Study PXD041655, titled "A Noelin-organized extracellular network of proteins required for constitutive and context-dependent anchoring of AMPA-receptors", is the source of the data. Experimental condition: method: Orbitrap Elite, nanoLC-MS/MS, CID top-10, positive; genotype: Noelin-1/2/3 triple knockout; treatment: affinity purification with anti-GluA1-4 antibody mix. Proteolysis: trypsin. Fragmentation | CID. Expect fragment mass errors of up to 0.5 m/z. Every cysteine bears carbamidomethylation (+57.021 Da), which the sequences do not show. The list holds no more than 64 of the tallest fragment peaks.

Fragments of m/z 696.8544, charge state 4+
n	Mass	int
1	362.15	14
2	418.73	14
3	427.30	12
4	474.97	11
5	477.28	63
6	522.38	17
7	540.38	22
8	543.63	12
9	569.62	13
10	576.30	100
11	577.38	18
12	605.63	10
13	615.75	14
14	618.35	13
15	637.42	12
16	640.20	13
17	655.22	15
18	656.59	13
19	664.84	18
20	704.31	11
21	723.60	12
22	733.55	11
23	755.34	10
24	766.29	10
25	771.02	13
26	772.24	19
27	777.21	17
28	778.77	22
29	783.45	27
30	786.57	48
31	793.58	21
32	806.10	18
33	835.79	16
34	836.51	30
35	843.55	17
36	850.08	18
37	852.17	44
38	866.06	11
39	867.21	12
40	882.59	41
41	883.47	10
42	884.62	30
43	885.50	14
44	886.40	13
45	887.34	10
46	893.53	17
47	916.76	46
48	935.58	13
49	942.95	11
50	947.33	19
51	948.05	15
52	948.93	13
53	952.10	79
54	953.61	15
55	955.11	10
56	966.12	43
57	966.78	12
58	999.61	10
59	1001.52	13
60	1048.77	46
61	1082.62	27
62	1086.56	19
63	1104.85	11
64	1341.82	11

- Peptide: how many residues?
  25 residues in total.

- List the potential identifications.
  {"LSILLDQVAEMQDELSYFLVDSAGK": 0.99}

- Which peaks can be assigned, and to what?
  362.15 → y4
477.28 → y5
576.30 → y6
836.51 → y8
418.73 → y8 2+
999.61 → y9
1086.56 → y10
664.84 → y12 2+
786.57 → y14 2+
852.17 → y15 2+
916.76 → y16 2+
952.10 → y17 2+
1001.52 → y18 2+
427.30 → b4
540.38 → b5
783.45 → b7
882.59 → b8
953.61 → b9
1082.62 → b10
1341.82 → b12
793.58 → b14 2+
850.08 → b15 2+
893.53 → b16 2+
1048.77 → b18 2+
522.38 → b5-H2O
637.42 → b6-H2O
935.58 → b9-H2O
884.62 → b16-H2O 2+
966.12 → b17-H2O 2+
577.38 → y6 isotope
883.47 → b8 isotope